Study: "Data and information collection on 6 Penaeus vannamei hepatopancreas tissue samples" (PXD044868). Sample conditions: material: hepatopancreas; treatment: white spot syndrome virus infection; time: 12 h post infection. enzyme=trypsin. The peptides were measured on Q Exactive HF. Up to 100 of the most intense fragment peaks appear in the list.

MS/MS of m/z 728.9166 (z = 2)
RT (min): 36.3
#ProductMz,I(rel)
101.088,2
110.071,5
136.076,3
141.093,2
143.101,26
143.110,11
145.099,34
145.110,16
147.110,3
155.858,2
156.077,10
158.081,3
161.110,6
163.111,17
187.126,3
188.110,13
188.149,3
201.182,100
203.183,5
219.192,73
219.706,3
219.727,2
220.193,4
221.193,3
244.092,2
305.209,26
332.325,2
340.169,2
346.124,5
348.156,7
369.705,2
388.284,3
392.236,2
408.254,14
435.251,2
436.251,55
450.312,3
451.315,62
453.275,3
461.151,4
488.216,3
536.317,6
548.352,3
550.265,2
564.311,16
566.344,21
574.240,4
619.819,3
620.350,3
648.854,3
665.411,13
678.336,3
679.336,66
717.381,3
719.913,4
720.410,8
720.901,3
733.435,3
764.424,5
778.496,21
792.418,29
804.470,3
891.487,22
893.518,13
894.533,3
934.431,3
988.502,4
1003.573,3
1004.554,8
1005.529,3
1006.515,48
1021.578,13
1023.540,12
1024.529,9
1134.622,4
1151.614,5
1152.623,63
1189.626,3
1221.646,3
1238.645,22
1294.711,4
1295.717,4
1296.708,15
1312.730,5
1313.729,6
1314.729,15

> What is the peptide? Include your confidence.
(+304.21)-MQDLVDK(+304.21) [very high]

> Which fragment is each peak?
| m/z | ion |
|---|---|
| 679.336 | b3 |
| 451.315 | y1 |
| 436.251 | b1 |
| 1006.515 | b6 |
| 792.418 | b4 |
| 305.209 | tag ion |
| 891.487 | b5 |
| 778.496 | y4 |
| 566.344 | y2 |
| 564.311 | b2 |
| 408.254 | a1 |
| 1021.578 | y6 |
| 893.518 | y5 |
| 665.411 | y3 |
| 1004.554 | y6-NH3 |
| 720.410 | prec-H2O²⁺ isotope |
| 536.317 | a2 |
| 764.424 | a4 |
| 719.913 | prec-H2O²⁺ |
| 988.502 | b6-H2O |
| 1003.573 | y6-H2O |
| 244.092 | int(QD) |

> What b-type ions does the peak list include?
b1, b2, b3, b4, b5 and b6.